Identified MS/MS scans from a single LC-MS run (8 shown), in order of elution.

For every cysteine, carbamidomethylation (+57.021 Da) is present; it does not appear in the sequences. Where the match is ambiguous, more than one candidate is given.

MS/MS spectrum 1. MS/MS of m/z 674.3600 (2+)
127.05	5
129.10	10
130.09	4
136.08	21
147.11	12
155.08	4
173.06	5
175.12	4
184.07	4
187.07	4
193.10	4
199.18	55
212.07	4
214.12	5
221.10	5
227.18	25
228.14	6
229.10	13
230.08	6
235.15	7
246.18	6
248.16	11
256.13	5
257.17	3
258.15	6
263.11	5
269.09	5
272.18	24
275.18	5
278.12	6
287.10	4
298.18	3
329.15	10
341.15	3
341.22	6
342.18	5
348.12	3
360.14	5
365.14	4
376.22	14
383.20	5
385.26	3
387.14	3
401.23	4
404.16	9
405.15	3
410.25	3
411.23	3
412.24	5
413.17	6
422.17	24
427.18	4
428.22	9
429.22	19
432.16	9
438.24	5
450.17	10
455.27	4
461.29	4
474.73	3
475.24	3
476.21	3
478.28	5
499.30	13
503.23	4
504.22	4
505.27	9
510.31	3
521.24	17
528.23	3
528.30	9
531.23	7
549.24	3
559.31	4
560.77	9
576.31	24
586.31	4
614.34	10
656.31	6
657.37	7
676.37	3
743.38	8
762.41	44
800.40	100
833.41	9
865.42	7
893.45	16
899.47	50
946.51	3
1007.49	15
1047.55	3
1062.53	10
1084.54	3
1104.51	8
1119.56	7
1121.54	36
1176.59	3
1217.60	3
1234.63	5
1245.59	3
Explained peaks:
147.11	y1 +K
275.18	y2 +Q
376.22	y3 +T
505.27	y4 +E
576.31	y5 +A
762.41	y7 +SV
893.45	y8 +M
1007.49	y9 +N
1121.54	y10 +N
1234.63	y11 +L
227.18	b2 +IL
341.22	b3 +N
455.27	b4 +N
586.31	b5 +M
129.10	y1-H2O
130.09	y1-NH3
257.17	y2-H2O
258.15	y2-NH3
657.37	y6-H2O
1104.51	y10-NH3
1217.60	y11-NH3
438.24	b4-NH3
199.18	a2
342.18	LNN internal
360.14	NNM internal
Putative IDs:
* ILNNMSVAETQK: 99%
Mods: none
Formula: C56H98N16O20S
Precursor error: +14.1 ppm
Order taken from the database: S6-V7

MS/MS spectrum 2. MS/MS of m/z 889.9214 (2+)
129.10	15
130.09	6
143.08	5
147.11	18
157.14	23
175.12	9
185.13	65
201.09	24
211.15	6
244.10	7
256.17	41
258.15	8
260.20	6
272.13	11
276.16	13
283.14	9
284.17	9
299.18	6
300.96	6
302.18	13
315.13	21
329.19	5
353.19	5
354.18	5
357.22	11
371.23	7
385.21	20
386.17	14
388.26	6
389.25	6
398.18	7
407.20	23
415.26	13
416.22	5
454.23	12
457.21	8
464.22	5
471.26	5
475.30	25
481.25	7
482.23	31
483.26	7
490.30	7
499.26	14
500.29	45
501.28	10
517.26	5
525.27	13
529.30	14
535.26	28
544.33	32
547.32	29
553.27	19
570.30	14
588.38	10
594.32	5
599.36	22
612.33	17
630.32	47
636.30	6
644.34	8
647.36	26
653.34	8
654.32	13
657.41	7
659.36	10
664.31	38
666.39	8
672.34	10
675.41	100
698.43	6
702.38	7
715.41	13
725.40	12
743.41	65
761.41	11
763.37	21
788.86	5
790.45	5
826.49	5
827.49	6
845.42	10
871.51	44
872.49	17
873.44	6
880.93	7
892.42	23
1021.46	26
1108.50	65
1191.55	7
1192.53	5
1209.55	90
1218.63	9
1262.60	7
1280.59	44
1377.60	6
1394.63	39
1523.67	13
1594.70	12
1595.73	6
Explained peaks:
147.11	y1 +K
276.16	y2 +E
407.20	y3 +M
535.26	y4 +Q
664.31	y5 +E
763.37	y6 +V
892.42	y7 +E
1021.46	y8 +E
1108.50	y9 +S
1209.55	y10 +T
1280.59	y11 +A
1394.63	y12 +N
1523.67	y13 +E
1594.70	y14 +A
185.13	b2 +LA
256.17	b3 +A
385.21	b4 +E
499.26	b5 +N
570.30	b6 +A
129.10	y1-H2O
130.09	y1-NH3
258.15	y2-H2O
517.26	y4-H2O
1191.55	y10-H2O
1192.53	y10-NH3
1377.60	y12-NH3
788.86	y14-H2O++
481.25	b5-H2O
482.23	b5-NH3
553.27	b6-NH3
653.34	b7-H2O
654.32	b7-NH3
157.14	a2
471.26	a5
880.93	precursor-H2O++
143.08	AA internal
201.09	AE internal
244.10	EN internal
272.13	AAE internal
315.13	AEN internal
386.17	AAEN internal
Putative IDs:
* LAAENATSEEVEQMEK: 99%
Mods: none
Formula: C72H119N19O31S
Precursor error: +13.6 ppm
Order taken from the database: L1-A2

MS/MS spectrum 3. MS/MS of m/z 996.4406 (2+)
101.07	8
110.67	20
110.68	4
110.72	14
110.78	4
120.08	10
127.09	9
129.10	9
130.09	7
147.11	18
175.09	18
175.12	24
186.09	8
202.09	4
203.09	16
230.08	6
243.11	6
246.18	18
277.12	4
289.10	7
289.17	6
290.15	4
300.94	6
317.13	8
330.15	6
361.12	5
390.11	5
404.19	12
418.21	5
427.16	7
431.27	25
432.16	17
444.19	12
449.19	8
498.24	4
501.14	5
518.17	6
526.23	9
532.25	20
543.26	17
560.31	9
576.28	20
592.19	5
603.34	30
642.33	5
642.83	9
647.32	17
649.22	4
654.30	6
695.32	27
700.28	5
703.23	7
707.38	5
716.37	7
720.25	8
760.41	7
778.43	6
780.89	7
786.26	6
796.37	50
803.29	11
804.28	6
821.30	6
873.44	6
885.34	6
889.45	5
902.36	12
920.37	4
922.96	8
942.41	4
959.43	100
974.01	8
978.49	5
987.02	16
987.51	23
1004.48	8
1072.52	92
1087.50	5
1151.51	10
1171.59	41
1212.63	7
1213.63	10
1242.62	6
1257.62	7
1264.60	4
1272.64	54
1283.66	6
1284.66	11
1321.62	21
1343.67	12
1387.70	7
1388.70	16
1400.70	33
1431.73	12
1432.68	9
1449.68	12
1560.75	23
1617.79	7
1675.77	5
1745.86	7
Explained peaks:
175.12	y1 +R
290.15	y2 +D
404.19	y3 +N
532.25	y4 +Q
695.32	y5 +Y
796.37	y6 +T
959.43	y7 +Y
1072.52	y8 +I
1171.59	y9 +V
1272.64	y10 +T
1343.67	y11 +A
1400.70	y12 +G
1675.77	y14 +DC
203.09	b2 +AM
317.13	b3 +N
432.16	b4 +D
592.19	b5 +C
649.22	b6 +G
720.25	b7 +A
821.30	b8 +T
920.37	b9 +V
942.41	y7-NH3
703.23	b7-NH3
803.29	b8-H2O
804.28	b8-NH3
902.36	b9-H2O
175.09	a2
230.08	ND internal
243.11	QN internal
289.10	CGA internal
361.12	MND internal
101.07	imm Q
Putative IDs:
* AMNDCGATVIYTYQNDR: 90%
Mods: only the fixed ones
Formula: C82H126N24O30S2
Precursor error: +7.7 ppm
Order taken from the database: A1-M2
Likely interfering peptide: SNQNVQGLM(+15.99)DELAGTENR, charge 2, m/z 996.47; its peaks: b2 202.09, y2 289.17, b3 330.15, y3 418.21, b4 444.19, b5 543.26, y5 576.28, y6 647.32, y7 760.41, y8 889.45, y9 1004.48, y10 1151.51, y11 1264.60, y12 1321.62, y13 1449.68

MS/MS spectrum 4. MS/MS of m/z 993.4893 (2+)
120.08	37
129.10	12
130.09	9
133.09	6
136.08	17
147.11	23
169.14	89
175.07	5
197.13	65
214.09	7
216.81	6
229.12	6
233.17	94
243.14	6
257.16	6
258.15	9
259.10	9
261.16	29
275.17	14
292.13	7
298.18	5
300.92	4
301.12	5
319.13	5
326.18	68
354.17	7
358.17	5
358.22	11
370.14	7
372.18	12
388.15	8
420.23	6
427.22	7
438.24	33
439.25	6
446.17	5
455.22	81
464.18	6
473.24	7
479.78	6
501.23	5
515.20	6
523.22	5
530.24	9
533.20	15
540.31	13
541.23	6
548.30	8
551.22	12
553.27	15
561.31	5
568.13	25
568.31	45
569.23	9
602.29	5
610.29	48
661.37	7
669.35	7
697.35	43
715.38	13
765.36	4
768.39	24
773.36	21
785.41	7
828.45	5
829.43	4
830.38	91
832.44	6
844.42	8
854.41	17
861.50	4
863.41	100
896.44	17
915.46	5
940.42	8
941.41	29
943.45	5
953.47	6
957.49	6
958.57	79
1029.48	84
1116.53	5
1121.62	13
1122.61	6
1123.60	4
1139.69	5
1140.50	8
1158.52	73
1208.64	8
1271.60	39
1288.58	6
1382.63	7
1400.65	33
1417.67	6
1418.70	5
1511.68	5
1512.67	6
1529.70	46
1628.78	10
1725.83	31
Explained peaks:
147.11	y1 +K
275.17	y2 +Q
438.24	y3 +Y
553.27	y4 +D
610.29	y5 +G
773.36	y6 +Y
830.38	y7 +G
1029.48	y9 +AQ
1158.52	y10 +E
1271.60	y11 +L
1400.65	y12 +E
1529.70	y13 +E
765.36	y13++
1628.78	y14 +V
1725.83	y15 +P
863.41	y15++
261.16	b2 +FI
358.22	b3 +P
715.38	b6 +VEE
957.49	b8 +LE
129.10	y1-H2O
130.09	y1-NH3
257.16	y2-H2O
258.15	y2-NH3
940.42	y8-H2O
941.41	y8-NH3
1140.50	y10-H2O
1382.63	y12-H2O
1511.68	y13-H2O
1512.67	y13-NH3
854.41	y15-H2O++
233.17	a2
169.14	PV-CO internal
197.13	PV internal
229.12	VE internal
243.14	EL internal
259.10	EE internal
292.13	YQ internal
326.18	PVE internal
354.17	EEL-H2O internal
358.17	VEE internal
372.18	EEL internal
455.22	PVEE internal
464.18	GDYQ internal
501.23	EELE internal
568.31	PVEEL internal
697.35	PVEELE internal
120.08	imm F
136.08	imm Y
Putative IDs:
* FIPVEELEAQGYGDYQK: 99%
Mods: none
Formula: C91H132N20O30
Precursor error: +11.2 ppm
Order taken from the database: F1-I2, A9-Q10

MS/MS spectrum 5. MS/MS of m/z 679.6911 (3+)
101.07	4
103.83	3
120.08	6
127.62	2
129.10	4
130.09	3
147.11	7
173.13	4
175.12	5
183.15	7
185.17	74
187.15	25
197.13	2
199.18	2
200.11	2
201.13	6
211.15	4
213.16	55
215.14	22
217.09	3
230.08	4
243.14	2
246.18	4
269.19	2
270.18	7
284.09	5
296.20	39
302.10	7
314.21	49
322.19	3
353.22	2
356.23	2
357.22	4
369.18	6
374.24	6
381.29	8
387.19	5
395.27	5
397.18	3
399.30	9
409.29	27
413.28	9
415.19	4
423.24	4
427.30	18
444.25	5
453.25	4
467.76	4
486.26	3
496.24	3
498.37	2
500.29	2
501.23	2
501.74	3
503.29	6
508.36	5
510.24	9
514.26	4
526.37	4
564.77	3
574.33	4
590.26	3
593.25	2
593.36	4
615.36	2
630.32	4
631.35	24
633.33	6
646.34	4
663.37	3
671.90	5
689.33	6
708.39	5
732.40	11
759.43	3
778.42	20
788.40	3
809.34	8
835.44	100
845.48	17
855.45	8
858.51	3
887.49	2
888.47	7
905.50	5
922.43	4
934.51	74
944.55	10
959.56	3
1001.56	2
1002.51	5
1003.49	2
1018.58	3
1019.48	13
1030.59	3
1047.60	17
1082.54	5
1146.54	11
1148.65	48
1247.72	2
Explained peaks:
147.11	y1 +K
809.34	y7
922.43	y8 +L
1019.48	y9 +P
510.24	y9++
663.37	b6
905.50	b8 +IE
453.25	b8++
1018.58	b9 +I
129.10	y1-H2O
130.09	y1-NH3
501.23	y9-H2O++
646.34	b6-NH3
759.43	b7-NH3
887.49	b8-H2O
888.47	b8-NH3
444.25	b8-H2O++
1001.56	b9-NH3
101.07	a1
Putative IDs:
* QGIQHVIEIPLTDAEMDK: 90%
Mods: none
Formula: C88H145N23O30S
Precursor error: +13.1 ppm
Order taken from the database: Q1-V6, I7-E8, T12-D17
Likely interfering peptide: EGDIVIVTELDR, charge 2, m/z 679.88; its peaks: y1 175.12, b3 302.10, b4 415.19, b5 514.26, y5 633.33, y6 732.40, y7 845.48, y8 944.55

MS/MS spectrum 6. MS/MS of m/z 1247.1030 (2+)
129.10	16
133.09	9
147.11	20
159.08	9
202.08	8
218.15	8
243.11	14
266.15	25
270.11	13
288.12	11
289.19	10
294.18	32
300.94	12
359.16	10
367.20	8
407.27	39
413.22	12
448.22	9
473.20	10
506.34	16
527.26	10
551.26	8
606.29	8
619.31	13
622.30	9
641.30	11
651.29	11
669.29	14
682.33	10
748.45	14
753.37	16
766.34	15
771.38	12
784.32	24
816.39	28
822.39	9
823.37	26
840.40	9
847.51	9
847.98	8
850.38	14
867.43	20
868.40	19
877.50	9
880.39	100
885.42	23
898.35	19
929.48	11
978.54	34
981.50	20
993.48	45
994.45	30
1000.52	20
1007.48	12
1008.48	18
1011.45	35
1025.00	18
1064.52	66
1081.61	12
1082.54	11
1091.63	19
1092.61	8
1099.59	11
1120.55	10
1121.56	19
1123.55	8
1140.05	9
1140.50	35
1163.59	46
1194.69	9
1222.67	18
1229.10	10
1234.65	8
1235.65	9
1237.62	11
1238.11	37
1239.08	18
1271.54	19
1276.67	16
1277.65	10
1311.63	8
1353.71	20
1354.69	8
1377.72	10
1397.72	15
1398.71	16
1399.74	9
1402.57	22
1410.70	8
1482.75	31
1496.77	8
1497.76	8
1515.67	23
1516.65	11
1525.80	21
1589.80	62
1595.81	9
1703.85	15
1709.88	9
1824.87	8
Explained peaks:
147.11	y1 +K
294.18	y2 +F
407.27	y3 +L
506.34	y4 +V
748.45	y6 +NQ
877.50	y7 +E
978.54	y8 +T
1091.63	y9 +I
1222.67	y10 +M
1353.71	y11 +M
1482.75	y12 +E
1595.81	y13 +I
1709.88	y14 +N
1824.87	y15 +D
981.50	y16++ +H
1025.00	y17++ +S
1082.54	y18++ +D
1140.05	y19++ +D
669.29	b6
784.32	b7 +D
898.35	b8 +N
1011.45	b9 +I
1140.50	b10 +E
1271.54	b11 +M
1402.57	b12 +M
1515.67	b13 +I
994.45	b17++
129.10	y1-H2O
651.29	b6-H2O
641.30	a6
1238.11	precursor-H2O++
473.20	TENQ internal
Putative IDs:
* TLDDSHDNIEMMITENQVLFK: 99%
Mods: none
Formula: C106H169N27O38S2
Precursor error: +14.1 ppm
Order taken from the database: T1-L2, N16-Q17

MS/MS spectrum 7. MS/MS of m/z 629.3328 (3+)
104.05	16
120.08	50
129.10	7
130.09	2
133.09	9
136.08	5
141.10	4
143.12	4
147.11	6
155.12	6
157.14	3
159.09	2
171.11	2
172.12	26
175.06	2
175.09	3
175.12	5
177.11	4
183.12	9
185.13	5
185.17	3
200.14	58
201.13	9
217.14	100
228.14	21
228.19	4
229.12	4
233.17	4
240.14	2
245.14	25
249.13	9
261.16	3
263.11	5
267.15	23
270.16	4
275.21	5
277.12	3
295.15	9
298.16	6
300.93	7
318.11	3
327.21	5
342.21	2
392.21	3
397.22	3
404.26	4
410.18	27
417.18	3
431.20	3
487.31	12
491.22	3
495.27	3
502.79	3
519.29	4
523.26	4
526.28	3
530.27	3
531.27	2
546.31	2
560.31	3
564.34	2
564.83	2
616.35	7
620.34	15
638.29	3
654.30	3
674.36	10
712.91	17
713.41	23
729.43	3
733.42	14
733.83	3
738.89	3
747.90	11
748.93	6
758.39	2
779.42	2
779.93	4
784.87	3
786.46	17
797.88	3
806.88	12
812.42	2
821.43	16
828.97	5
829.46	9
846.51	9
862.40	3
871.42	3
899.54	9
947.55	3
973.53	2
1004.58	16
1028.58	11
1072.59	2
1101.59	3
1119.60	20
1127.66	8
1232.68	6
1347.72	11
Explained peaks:
147.11	y1 +K
275.21	y2 +K
404.26	y3 +E
519.29	y4 +D
620.34	y5 +T
733.42	y6 +L
846.51	y7 +L
947.55	y8 +T
1004.58	y9 +G
502.79	y9++
1119.60	y10 +D
560.31	y10++
1232.68	y11 +I
1347.72	y12 +D
674.36	y12++
747.90	y13++ +F
821.43	y14++ +F
245.14	b2 +MI
392.21	b3 +F
654.30	b5 +FD
129.10	y1-H2O
130.09	y1-NH3
1101.59	y10-H2O
738.89	y13-H2O++
812.42	y14-H2O++
217.14	a2
201.13	DI-CO internal
229.12	DI internal
233.17	IF-CO internal
261.16	IF internal
263.11	FD internal
267.15	FF-CO internal
295.15	FF internal
410.18	FFD internal
491.22	FDID internal
523.26	IFFD internal
104.05	imm M
120.08	imm F
Putative IDs:
* MIFFDIDGTLLTDEKK: 99%
Mods: none
Formula: C86H136N18O27S
Precursor error: +11.8 ppm
Order taken from the database: M1-I2

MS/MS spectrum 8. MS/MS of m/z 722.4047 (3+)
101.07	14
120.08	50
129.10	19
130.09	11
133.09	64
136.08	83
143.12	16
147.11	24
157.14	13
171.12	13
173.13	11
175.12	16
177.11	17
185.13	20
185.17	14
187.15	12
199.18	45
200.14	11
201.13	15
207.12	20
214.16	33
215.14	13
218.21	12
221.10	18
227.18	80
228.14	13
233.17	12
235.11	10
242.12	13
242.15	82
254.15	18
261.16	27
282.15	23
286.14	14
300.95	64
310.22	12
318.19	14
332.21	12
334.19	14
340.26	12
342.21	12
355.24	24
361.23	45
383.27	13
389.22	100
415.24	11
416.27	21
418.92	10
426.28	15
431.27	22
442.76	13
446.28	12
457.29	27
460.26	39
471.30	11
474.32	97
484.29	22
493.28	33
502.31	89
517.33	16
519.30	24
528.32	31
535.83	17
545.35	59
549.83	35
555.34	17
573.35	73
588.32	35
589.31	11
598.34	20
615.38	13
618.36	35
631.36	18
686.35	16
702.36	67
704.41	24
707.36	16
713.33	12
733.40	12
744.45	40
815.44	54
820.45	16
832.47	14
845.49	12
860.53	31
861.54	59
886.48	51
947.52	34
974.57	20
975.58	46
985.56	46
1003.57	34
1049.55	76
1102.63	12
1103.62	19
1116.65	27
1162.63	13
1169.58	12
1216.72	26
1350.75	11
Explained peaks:
175.12	y1 +R
416.27	y3 +IQ
588.32	y5 +GD
702.36	y6 +N
815.44	y7 +I
886.48	y8 +A
1049.55	y9 +Y
1162.63	y10 +I
185.13	b3++ +RIV
484.29	b4 +D
631.36	b5 +F
744.45	b6 +L
845.49	b7 +T
1003.57	b9 +GT
1116.65	b10 +I
1350.75	b12 +YA
286.14	y5-NH3++
442.76	b8-H2O++
985.56	b9-H2O
493.28	b9-H2O++
549.83	b10-H2O++
101.07	imm Q
120.08	imm F
136.08	imm Y
Putative IDs:
* RIVDFLTGTIYAINGDIQR: 99%
Mods: none
Formula: C97H157N27O29
Precursor error: +13.0 ppm
Order taken from the database: R1-V3, G8-T9, G15-D16, I17-Q18
Likely interfering peptide: LLLQNPFVSGLIK, charge 2, m/z 721.45; its peaks: y1 147.11, b2 227.18, b3 340.26, y8 860.53, y9 974.57, y10 1102.63

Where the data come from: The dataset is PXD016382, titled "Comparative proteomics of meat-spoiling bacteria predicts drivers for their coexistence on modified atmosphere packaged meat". Conditions of this sample: material: bacterial cells; medium: meat simulation medium; time: exponential growth phase. The digesting enzyme was trypsin. Instrument: Q Exactive HF-X, HCD.